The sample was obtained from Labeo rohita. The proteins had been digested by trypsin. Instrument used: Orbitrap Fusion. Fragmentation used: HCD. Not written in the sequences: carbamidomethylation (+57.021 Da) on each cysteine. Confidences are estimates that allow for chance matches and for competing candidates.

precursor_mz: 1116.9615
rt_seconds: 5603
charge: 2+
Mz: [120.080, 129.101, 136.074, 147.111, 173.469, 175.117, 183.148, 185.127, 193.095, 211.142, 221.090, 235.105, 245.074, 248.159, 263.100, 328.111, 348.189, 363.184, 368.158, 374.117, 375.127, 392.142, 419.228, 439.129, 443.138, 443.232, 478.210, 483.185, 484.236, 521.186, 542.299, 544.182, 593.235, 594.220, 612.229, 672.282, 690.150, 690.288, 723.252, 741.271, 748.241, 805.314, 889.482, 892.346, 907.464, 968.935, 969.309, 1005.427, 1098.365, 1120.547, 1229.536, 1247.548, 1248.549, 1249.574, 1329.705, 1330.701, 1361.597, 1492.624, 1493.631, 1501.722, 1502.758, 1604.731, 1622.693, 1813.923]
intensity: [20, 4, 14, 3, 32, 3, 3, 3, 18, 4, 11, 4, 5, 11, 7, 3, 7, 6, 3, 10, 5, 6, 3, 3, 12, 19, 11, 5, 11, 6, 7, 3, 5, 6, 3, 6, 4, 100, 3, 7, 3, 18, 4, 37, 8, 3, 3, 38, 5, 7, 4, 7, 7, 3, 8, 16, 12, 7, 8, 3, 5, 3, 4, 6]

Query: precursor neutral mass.
2231.908 Da, which is the difference m/z − 1.00728 multiplied by 2.

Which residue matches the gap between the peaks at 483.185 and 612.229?
Difference 129.044, in line with glutamate (E) (residue mass 129.043).

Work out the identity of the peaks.
120.080 imm. F; 129.101 y1-H2O; 136.074 imm. Y; 147.111 y1; 193.095 a2; 221.090 b2; 235.105 internal-FD-CO; 245.074 internal-DE; 248.159 y2; 263.100 internal-FD; 328.111 internal-DPD; 363.184 y3; 368.158 b3; 374.117 internal-DEE; 375.127 internal-EMN; 392.142 internal-FDE; 443.138 internal-DPDD; 478.210 y4; 483.185 b4; 521.186 internal-FDEE; 544.182 internal-PDDDT; 593.235 y5; 594.220 b5-H2O; 612.229 b5; 672.282 y6-H2O; 690.288 y6; 723.252 b6-H2O; 741.271 b6; 805.314 y7; 892.346 y8; 1005.427 y9; 1098.365 b9-NH3; 1229.536 y11-H2O; 1247.548 y11; 1248.549 y11 13C; 1361.597 y12; 1492.624 y13; 1493.631 y13 13C

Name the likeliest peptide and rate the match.
GYFDEEMNEILSDPDDDTK [99%]
Probable co-eluting peptide: IAYAPLTGDPITEFTVVPGNR, 2+, precursor 1116.09. Ions: 175.117 y1; 185.127 b2; 348.189 b3; 419.228 b4; 443.232 y4; 542.299 y5; 889.482 y8; 1329.705 y12